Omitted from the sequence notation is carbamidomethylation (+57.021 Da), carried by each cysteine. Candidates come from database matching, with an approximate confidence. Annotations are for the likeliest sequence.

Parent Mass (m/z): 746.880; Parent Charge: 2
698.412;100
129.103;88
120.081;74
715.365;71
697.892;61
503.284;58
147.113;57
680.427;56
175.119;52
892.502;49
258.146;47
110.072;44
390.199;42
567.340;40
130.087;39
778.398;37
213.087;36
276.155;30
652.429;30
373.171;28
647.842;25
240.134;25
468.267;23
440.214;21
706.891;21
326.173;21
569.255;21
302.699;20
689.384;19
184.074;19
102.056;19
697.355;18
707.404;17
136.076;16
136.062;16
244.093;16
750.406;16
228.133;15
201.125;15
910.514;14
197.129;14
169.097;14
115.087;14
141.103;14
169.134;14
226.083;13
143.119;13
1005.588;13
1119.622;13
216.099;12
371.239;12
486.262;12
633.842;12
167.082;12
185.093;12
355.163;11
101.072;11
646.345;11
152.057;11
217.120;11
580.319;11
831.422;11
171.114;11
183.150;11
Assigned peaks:
147.11	y1
276.16	y2
390.20	y3
503.28	y4
715.37	y6
778.40	b6
129.10	y1-H2O
130.09	y1-NH3
258.15	y2-H2O
373.17	y3-NH3
697.36	y6-H2O
633.84	y11-H3PO4++
468.27	b4-H3PO4
567.34	b5-H3PO4
680.43	b6-H3PO4
892.50	b8-H3PO4
1005.59	b9-H3PO4
1119.62	b10-H3PO4
750.41	a6
697.89	precursor-H3PO4++
185.09	PD-CO internal
213.09	PD internal
216.10	NE-CO internal
226.08	NE-H2O internal
228.13	LN internal
244.09	NE internal
326.17	IPD internal
440.21	PDLN internal
569.26	PDLNE internal
102.06	Imm-E
Proposed sequence: KRNS[+79.9663]VIPDLNEK - confident
Mods: phosphorylation on S4 | Chemical formula: C60H106N19O23P | Cleavages seen: 5 of 11 | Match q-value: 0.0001 | Protein: Acetyl-CoA carboxylase (NCU08535, Q7SBL5) | Position in protein: 1212-1223 | Taxon: Neurospora crassa | Observed mass: 1491.745 Da

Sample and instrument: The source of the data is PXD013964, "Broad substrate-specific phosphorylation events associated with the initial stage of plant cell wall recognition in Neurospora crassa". Sample: Neurospora crassa. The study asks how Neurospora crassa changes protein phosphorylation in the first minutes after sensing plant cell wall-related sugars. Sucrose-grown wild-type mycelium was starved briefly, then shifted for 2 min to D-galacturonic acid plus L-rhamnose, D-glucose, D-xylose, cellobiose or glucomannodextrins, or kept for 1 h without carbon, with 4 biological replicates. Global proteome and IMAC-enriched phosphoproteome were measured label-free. Conditions of this sample: strain: FGSC 2489; genotype: wild type; medium: Vogel's salts, pre-grown on 2% sucrose; treatment: D-xylose; dose: 2 mM; time: 2 minute; extract: IMAC phosphopeptide enrichment. The peptides come from proteins digested with trypsin. Acquisition instrument: Q Exactive.